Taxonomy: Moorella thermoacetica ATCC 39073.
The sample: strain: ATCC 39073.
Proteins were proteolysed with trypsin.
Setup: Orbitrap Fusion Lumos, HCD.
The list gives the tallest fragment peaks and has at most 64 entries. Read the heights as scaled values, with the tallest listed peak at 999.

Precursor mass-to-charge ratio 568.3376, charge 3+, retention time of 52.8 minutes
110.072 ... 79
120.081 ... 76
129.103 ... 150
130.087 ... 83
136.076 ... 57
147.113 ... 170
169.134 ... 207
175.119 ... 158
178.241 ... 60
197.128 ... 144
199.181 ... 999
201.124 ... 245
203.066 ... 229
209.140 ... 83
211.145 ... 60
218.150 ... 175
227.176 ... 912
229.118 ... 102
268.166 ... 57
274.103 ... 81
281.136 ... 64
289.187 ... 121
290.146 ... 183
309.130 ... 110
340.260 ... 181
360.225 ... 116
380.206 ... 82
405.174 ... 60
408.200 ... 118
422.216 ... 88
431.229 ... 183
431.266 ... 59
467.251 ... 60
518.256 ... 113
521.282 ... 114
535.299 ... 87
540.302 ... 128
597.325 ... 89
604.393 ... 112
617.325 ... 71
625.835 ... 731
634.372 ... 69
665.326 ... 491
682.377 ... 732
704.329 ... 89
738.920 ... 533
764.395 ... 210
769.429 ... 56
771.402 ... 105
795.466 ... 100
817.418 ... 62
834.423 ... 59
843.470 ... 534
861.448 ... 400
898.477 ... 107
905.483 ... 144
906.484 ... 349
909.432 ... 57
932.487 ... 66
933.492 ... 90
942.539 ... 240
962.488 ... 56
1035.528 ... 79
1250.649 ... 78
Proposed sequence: ILILGGGHVGQQVAAAAK (prob. 99%)
Modified residues: none
Molecular formula: C76H131N23O21
Precursor error: +1.2 ppm
Share of listed intensity explained: 57%
Bonds covered: 13 of 17
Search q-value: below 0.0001
Measured neutral mass: 1701.991 Da
Order taken from the database: G10-V13
Fragment annotation: 110.072 immonium H, 129.103 y1-H2O, 130.087 y1-NH3, 147.113 y1, 199.181 a2, 201.124 y2-NH3, 218.150 y2, 227.176 b2, 289.187 y3, 309.130 GGGH internal, 340.260 b3, 360.225 y4, 422.216 HVGQ internal, 431.266 y5, 540.302 y11^2, 597.325 y13^2, 617.325 y14-NH3^2, 625.835 y14^2, 682.377 y15^2, 738.920 y16^2, 769.429 y8-NH3, 795.466 y17^2, 843.470 y9, 942.539 y10
Probable second peptide in the scan: SDAPVFLDDR, charge 2, m/z 567.78; its peaks: 175.119 y1, 203.066 b2, 274.103 b3, 290.146 y2, 405.174 y3, 518.256 y4, 665.326 y5, 764.395 y6, 861.448 y7, 932.487 y8